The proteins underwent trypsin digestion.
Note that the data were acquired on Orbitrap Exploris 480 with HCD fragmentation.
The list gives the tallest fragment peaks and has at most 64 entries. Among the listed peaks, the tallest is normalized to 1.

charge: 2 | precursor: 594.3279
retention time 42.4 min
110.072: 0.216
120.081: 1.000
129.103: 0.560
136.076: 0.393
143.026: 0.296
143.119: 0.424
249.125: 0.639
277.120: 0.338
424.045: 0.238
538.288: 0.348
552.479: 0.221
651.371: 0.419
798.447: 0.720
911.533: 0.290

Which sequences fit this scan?
EFLFLYDIK [secure]

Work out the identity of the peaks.
immonium F at 120.08, y(6) at 798.45, a(2) at 249.13, y(1)-H2O at 129.10, y(5) at 651.37, immonium Y at 136.08, y(4) at 538.29, b(2) at 277.12, y(7) at 911.53